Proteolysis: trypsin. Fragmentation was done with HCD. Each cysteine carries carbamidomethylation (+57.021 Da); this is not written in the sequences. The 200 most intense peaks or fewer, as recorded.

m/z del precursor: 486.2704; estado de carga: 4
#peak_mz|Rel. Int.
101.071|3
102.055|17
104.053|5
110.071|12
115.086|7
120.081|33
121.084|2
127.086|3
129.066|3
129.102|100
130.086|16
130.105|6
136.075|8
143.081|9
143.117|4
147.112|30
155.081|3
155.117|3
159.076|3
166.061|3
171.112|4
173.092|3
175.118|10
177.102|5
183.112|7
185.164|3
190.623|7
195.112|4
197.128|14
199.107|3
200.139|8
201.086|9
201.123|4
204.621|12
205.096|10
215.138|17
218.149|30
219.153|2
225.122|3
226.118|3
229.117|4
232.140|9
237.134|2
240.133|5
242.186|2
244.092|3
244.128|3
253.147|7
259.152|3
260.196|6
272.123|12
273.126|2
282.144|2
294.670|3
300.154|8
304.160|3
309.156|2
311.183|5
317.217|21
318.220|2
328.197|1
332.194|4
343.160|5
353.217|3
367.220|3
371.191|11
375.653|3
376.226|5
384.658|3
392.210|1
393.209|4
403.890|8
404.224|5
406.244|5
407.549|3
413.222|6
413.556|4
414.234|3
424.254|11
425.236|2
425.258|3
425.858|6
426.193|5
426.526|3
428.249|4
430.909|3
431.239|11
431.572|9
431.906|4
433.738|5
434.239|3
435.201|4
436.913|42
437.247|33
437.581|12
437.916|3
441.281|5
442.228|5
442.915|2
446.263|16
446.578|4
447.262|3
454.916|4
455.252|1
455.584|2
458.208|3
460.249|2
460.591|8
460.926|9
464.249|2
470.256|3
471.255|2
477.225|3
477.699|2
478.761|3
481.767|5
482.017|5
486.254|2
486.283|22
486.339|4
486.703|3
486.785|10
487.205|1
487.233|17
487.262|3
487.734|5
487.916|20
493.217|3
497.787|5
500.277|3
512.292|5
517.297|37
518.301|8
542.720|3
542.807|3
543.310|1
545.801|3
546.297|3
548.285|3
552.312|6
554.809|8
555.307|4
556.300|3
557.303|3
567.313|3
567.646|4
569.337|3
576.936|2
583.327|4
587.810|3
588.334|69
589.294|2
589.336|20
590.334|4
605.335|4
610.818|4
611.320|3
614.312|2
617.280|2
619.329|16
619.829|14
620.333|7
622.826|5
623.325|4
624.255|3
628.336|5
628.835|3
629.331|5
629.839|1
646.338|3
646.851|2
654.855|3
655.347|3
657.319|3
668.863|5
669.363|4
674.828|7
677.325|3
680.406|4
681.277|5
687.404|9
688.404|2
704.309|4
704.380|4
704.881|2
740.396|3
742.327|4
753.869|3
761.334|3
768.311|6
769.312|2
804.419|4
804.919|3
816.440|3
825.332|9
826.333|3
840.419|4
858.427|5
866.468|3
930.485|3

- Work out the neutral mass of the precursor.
  Multiplying (m/z − 1.00728) by 4 gives a neutral mass of 1941.052 Da.

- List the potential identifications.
  ELKAQKADKNEVAAEVAK
Match probability: 0.99

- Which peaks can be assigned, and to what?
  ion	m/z
imm. Q	101.071
a1	102.055
y1-H2O	129.102
y1-NH3	130.086
y1-H2O+i	130.105
y1	147.112
y2-H2O	200.139
y2-NH3	201.123
a2	215.138
y2	218.149
y2+i	219.153
b2-H2O	225.122
y5(2+)	259.152
int. AAE	272.123
int. AAE+i	273.126
int. EVA-H2O	282.144
y6(2+)	294.670
int. EVA	300.154
y3	317.217
y3+i	318.220
int. KAQ	328.197
int. NEV	343.160
b3-H2O	353.217
int. EVAA	371.191
b7-H2O(2+)	376.226
b4-H2O	424.254
b4-NH3	425.236
b4-H2O+i	425.258
y4-H2O	428.249
b8-H2O(2+)	433.738
b8-H2O(2+)+i	434.239
int. LKAQ	441.281
y4	446.263
y4+i	447.262
int. KNEV	471.255
precursor-H2O(4+)	481.767
precursor-NH3(4+)	482.017
b9-H2O(2+)	497.787
y5	517.297
y5+i	518.301
b5-H2O	552.312
b10-H2O(2+)	554.809
b10-H2O(2+)+i	555.307
y16(3+)	567.313
y16(3+)+i	567.646
y6	588.334
y6+i	589.336
y6+2i	590.334
y12-NH3(2+)	614.312
b11-H2O(2+)	619.329
b11-H2O(2+)+i	619.829
b11-H2O(2+)+2i	620.333
y12(2+)	622.826
y12(2+)+i	623.325
b11(2+)	628.336
b11(2+)+i	628.835
b12-H2O(2+)	668.863
b12-H2O(2+)+i	669.363
b6-H2O	680.406
y7	687.404
y7+i	688.404
b13-H2O(2+)	704.380
b13-H2O(2+)+i	704.881
b14-NH3(2+)	740.396
b15-H2O(2+)	804.419
b15-H2O(2+)+i	804.919
y8	816.440
b8-H2O	866.468
y9	930.485

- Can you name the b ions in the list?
  b11.

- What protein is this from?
  Methionine--tRNA ligase, cytoplasmic (MARS1, P56192), residues 858 to 875.

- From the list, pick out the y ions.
  y1, y2, y3, y4, y5, y6, y7, y8, y9, y12 and y16.

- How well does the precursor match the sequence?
  Expected m/z 486.2706; deviation -0.3 ppm.